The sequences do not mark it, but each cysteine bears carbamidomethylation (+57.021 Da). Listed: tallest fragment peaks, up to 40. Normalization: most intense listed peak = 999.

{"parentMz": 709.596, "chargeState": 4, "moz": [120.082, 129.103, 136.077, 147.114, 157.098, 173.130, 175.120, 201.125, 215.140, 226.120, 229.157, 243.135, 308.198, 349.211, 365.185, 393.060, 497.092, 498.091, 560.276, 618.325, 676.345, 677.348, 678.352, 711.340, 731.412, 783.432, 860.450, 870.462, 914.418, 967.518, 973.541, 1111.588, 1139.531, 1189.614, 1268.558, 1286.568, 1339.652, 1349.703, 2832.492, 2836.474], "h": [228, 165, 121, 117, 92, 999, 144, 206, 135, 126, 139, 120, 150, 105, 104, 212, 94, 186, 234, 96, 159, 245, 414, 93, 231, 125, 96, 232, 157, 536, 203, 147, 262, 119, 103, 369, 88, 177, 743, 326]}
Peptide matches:
1. SIGPAESHPHTPQM[Oxidation]PPSTPSSSFLTTK (0.90)
Modifications: oxidation on M14
Chemical formula: C123H191N33O42S
Bond coverage: 8 of 26
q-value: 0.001
Protein match: Gamma-interferon-inducible protein 16 (IFI16, Q16666)
Residues: 474-500
Organism: Homo sapiens
Cleavage: one end was not made by the enzyme
Order not fixed by the main ion series: S1-I2, G3-Q13, P15-T18, S21-L24
Assignments: [(173.130, "a2"), (967.518, "y9"), (870.462, "y8"), (120.082, "imm F"), (201.125, "b2"), (1349.703, "y13"), (129.103, "y1-H2O"), (226.120, "int(GPA)"), (783.432, "y7"), (147.114, "y1"), (349.211, "y3"), (1339.652, "b13")]

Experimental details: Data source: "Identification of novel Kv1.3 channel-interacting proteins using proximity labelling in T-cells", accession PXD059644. This sample is of Homo sapiens origin. Conditions of this sample: strain: Jurkat clone E6-1; material: cells; medium: RPMI-1640 with 10% FBS. The protease used was trypsin. The instrument was Q Exactive. Note that fragments of known charge are reported as if singly charged.